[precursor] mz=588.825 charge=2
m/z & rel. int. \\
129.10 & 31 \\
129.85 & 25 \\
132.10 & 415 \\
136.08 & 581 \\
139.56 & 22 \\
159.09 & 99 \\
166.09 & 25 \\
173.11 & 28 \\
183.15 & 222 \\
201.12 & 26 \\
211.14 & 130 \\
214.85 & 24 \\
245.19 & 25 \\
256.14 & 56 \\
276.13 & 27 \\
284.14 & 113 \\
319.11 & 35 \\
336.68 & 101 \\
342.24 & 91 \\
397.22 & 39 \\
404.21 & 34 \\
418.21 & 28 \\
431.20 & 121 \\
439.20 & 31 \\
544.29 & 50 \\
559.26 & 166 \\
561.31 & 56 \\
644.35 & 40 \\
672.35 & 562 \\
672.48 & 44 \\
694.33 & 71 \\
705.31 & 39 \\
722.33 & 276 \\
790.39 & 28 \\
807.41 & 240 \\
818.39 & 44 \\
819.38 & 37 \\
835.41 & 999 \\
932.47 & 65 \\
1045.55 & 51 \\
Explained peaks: {"y1 +I": 132.10, "y2 +I": 245.19, "y3 +P": 342.24, "b2 +IP": 211.14, "b3 +W": 397.22, "b4 +F": 544.29, "b5 +Q": 672.35, "b6 +Y": 835.41, "b7 +P": 932.47, "b8 +I": 1045.55, "b6-17": 818.39, "a2": 183.15, "a5": 644.35, "a6": 807.41, "int. PW-28": 256.14, "int. FQ": 276.13, "int. PW": 284.14, "int. PWF": 431.20, "int. FQY": 439.20, "int. PWFQ": 559.26, "int. PWFQY": 722.33, "int. PWFQYP": 819.38, "Y immonium": 136.08, "W immonium": 159.09}
Peptide matches:
- IPWFQYPII (secure)
Mods: none
Elemental formula: C62H85N11O12
Share of listed intensity explained: 88%
Order not fixed by the main ion series: I1-P2

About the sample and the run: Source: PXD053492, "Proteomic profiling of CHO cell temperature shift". Organism: Cricetulus griseus. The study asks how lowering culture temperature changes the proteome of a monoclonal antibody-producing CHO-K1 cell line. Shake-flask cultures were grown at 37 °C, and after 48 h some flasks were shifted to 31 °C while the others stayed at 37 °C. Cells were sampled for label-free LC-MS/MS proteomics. Experimental condition: strain: CHO-K1 (monoclonal antibody producing); material: cells; medium: SFM-II; treatment: temperature shift to 31 °C. Protease for the digest: trypsin. The mass spectrometer used was Orbitrap Eclipse, with HCD as the fragmentation method.